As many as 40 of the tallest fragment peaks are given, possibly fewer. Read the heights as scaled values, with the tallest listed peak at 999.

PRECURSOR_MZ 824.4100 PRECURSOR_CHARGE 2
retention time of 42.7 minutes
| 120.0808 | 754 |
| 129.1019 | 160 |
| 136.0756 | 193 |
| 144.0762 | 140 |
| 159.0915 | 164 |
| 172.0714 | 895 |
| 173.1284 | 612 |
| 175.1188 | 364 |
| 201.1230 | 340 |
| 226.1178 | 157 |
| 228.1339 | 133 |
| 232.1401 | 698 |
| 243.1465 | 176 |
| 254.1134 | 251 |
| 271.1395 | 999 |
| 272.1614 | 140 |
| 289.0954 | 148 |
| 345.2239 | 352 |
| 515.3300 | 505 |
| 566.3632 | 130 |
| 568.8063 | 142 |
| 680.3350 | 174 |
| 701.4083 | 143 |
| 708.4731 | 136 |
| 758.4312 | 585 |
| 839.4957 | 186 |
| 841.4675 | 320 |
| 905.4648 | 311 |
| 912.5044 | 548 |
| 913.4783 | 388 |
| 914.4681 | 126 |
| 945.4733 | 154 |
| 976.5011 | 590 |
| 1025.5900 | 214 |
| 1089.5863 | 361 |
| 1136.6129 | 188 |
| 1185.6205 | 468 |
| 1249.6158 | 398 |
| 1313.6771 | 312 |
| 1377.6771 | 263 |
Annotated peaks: a2 144.0762; W immonium 159.0915; b2 172.0714; y1 175.1188; int VQ 228.1339; y2 232.1401; a3 243.1465; b3-NH3 254.1134; b3 271.1395; int QC[Carbamidomethyl] 289.0954; y3 345.2239; y5 515.3300; y6 701.4083; y7 758.4312; y8-CH4SO 841.4675; y8 905.4648; y9-CH4SO 912.5044; y9 976.5011; y10-CH4SO 1025.5900; y10 1089.5863; y11-CH4SO 1185.6205; y11 1249.6158; y12-CH4SO 1313.6771; y12 1377.6771
Top hit: NGVQC[Carbamidomethyl]LAM[Oxidation]GWGLLGR
Confidence in the match: firm, 99%
Modified residues: carbamidomethylation on C5 and oxidation on M8; Error: +2.0 ppm; Source protein: Neutrophil elastase (ELANE, P08246); Residues: 147-161; Observed mass: 1646.805 Da

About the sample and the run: Species: Homo sapiens. Experimental condition: material: urine; clinical group: healthy; extract: protein fraction (ultrafiltration retentate, digested); fraction: fraction 3-5; method: LC-MS/MS, Q Exactive. The fragmentation method was HCD.